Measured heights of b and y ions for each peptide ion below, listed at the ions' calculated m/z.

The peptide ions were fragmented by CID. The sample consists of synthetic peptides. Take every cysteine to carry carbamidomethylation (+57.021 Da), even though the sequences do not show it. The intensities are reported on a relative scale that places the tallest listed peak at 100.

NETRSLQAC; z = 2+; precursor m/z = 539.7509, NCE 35
179.048|40 [y1]
244.093|17 [b2]
250.086|62 [y2]
251.124|4 [b4²⁺]
345.140|3 [b3]
367.684|1 [y6²⁺]
378.144|19 [y3]
415.212|2 [b7²⁺]
418.208|5 [y7²⁺]
450.730|8 [b8²⁺]
482.729|3 [y8²⁺]
491.228|4 [y4]
501.242|14 [b4]
578.260|10 [y5]
588.274|4 [b5]
701.358|36 [b6]
734.361|11 [y6]
829.416|100 [b7]
835.409|45 [y7]
900.453|70 [b8]

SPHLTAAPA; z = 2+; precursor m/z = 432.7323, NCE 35
187.108|74 [y2]
258.145|6 [y3]
340.690|2 [y7²⁺]
388.208|42 [b8²⁺]
536.283|2 [b5]
607.320|5 [b6]
678.357|100 [b7]

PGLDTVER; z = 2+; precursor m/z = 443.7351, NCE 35
155.081|38 [b2]
175.119|17 [y1]
268.166|23 [b3]
304.162|11 [y2]
310.156|1 [y5²⁺]
383.193|76 [b4]
395.209|2 [y7²⁺]
403.230|22 [y3]
484.240|4 [b5]
504.278|95 [y4]
583.309|3 [b6]
619.305|92 [y5]
712.351|11 [b7]
732.389|58 [y6]
789.410|100 [y7]

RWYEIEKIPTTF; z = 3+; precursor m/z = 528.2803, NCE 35
166.086|16 [y1]
267.134|8 [y2]
374.692|4 [b5²⁺]
439.214|2 [b6²⁺]
465.234|12 [y4]
474.774|4 [y8²⁺]
503.261|4 [b7²⁺]
506.251|4 [b3]
559.803|33 [b8²⁺]
578.318|4 [y5]
608.330|2 [b9²⁺]
635.294|10 [b4]
658.854|39 [b10²⁺]
706.413|2 [y6]
709.377|100 [b11²⁺]
748.378|4 [b5]
835.456|6 [y7]
877.420|4 [b6]